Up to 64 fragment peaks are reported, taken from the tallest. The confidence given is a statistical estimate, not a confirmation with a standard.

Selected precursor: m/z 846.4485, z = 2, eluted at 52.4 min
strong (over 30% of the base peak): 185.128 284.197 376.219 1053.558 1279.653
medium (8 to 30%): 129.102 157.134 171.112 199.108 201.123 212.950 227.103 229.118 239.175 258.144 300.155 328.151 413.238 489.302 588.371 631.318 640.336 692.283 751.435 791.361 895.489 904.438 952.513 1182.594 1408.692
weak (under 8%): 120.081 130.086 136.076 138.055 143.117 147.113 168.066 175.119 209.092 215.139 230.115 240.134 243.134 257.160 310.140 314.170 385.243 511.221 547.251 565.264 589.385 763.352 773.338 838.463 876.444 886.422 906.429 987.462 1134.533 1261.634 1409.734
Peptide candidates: {"IAVEPETGGSYVITQK": "99%"}
Mods: none | Calculated mass: 1690.8778 Da | Precursor error: +2.8 ppm | Share of listed intensity explained: 81% | Cleavages seen: 13 of 15 | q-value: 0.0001 | From protein: Dyp-type peroxidase C-terminal domain-containing protein (DPMN_065845, A0A9D4BSD4) | Position in protein: 241-256 | Precursor neutral mass: 1690.882 Da | Residues the ladder does not order: I1-A2, T14-Q15
Annotation: y1-H2O (129.102); y1-NH3 (130.086); Y immonium (136.076); internal-AV-CO (143.117); y1 (147.113); a2 (157.134); internal-AV (171.112); b2 (185.128); internal-EP-CO (199.108); internal-VE-CO (201.123); internal-EP-H2O (209.092); internal-IT (215.139); internal-EP (227.103); internal-VE (229.118); internal-TQ (230.115); y2-H2O (257.160); y2-NH3 (258.144); b3 (284.197); internal-AVE (300.155); internal-PET-H2O (310.140); internal-PET (328.151); y3 (376.219); a4 (385.243); b4 (413.238); y4 (489.302); y5 (588.371); y12-H2O++ (631.318); y12++ (640.336); y6 (751.435); y7 (838.463); y8 (895.489); y9 (952.513); y10 (1053.558); y11 (1182.594); y12-H2O (1261.634); y12 (1279.653); y13 (1408.692)

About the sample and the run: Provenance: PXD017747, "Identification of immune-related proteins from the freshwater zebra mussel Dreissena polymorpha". Sample from Dreissena polymorpha. Digestion protease: trypsin. Data acquired on Q Exactive HF.